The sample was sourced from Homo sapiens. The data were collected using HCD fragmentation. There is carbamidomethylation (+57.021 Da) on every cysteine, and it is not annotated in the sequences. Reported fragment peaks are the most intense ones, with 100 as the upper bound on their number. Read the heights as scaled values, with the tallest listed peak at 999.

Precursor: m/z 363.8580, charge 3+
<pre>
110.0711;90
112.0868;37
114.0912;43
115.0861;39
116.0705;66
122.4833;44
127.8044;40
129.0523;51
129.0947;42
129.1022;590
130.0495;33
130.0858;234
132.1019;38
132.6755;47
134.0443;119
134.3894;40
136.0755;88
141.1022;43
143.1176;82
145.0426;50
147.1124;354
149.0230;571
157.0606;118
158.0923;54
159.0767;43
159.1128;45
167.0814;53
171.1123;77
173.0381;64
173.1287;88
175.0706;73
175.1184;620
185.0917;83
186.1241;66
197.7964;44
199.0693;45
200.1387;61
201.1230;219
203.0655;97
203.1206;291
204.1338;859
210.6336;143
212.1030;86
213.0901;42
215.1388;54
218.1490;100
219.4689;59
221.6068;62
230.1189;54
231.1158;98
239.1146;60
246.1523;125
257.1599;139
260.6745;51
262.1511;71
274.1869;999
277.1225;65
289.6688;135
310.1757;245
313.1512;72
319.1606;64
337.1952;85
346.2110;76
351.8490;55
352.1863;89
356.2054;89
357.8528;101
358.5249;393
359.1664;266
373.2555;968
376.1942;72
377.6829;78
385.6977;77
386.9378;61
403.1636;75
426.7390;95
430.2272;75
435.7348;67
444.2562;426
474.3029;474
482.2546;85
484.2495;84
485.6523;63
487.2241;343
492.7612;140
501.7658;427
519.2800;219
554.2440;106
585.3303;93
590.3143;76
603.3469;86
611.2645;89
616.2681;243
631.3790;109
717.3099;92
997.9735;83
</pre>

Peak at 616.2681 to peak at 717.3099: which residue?
The separation is 101.0418, consistent with threonine (T) at residue mass 101.0477.

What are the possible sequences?
SDRQETVVR - 99%

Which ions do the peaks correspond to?
175.1184: y1+; 274.1869: y2+; 373.2555: y3+; 474.3029: y4+; 603.3469: y5+; 444.2562: y7++; 501.7658: y8++; 203.0655: b2+; 359.1664: b3+; 487.2241: b4+; 616.2681: b5+; 717.3099: b6+; 158.0923: y1-NH3+; 257.1599: y2-NH3+; 585.3303: y5-H2O+; 492.7612: y8-H2O++; 175.0706: a2+; 357.8528: precursor-H2O+++; 112.0868: immonium R-NH3